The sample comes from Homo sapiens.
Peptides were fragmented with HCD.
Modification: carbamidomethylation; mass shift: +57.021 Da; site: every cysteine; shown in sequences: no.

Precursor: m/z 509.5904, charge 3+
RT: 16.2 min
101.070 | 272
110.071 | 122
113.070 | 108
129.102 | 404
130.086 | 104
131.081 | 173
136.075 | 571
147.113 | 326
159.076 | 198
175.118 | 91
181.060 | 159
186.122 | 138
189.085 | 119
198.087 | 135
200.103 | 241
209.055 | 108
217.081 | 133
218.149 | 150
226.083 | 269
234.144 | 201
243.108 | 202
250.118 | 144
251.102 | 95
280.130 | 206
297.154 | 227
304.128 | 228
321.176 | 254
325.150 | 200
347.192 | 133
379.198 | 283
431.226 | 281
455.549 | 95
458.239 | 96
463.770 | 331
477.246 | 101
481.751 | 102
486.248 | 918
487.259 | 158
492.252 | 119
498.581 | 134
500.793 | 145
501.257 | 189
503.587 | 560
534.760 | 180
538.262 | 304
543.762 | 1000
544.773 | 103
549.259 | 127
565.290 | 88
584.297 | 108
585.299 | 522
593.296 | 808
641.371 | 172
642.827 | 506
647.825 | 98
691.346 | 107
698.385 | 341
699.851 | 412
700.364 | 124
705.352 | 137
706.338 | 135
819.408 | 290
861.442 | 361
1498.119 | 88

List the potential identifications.
QNVVDVREEHSSK (confidence 99%)

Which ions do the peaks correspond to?
a1	101.070
imm(H)	110.071
y1-H2O	129.102
y1-NH3	130.086
y1	147.113
b2-NH3	226.083
y2	234.144
b2	243.108
y3	321.176
b3-NH3	325.150
y4	458.239
y8-H2O^2	477.246
y8^2	486.248
parent-H2O^3	503.587
y9-H2O^2	534.760
b5-H2O	538.262
y9^2	543.762
y10^2	593.296
y11^2	642.827
y12^2	699.851

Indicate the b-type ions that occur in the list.
b2.